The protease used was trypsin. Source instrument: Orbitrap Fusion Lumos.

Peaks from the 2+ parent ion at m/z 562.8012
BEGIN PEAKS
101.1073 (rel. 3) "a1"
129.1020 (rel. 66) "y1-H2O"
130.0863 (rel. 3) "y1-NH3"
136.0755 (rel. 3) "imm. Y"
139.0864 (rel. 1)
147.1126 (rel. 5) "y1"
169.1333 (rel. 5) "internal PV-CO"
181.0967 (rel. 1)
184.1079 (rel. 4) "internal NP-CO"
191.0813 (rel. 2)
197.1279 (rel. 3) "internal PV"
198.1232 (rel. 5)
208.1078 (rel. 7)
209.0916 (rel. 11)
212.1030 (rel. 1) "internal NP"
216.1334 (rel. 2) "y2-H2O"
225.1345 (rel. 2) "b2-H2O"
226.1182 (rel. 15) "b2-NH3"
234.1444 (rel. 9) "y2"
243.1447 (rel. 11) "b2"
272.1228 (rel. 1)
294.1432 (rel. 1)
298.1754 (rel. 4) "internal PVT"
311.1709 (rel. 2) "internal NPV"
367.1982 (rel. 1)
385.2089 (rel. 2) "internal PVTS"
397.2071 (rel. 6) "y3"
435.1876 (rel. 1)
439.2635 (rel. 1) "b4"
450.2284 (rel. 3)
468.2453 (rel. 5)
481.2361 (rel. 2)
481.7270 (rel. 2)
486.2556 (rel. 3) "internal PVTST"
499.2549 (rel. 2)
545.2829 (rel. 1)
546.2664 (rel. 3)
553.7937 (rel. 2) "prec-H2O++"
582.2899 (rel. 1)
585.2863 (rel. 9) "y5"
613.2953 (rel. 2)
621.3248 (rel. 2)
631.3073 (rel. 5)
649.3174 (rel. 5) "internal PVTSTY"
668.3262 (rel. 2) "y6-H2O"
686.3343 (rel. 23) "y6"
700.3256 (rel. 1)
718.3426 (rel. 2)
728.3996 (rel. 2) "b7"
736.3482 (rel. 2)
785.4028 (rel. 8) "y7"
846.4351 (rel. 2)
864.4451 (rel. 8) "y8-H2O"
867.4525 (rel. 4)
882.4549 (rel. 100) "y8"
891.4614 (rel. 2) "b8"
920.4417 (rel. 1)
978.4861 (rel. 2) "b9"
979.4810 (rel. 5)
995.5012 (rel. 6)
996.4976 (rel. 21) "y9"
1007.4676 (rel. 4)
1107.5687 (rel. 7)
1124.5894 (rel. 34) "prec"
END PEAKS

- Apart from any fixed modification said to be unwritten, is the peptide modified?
  No.

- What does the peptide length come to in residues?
  Peptide length = 10 residues.

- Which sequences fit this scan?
  1. KNPVTSTYSK	0.99

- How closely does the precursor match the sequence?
  The theoretical m/z is 562.8009, which gives an error of +0.5 ppm.

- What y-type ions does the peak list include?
  y1, y2, y3, y5, y6, y7, y8 and y9.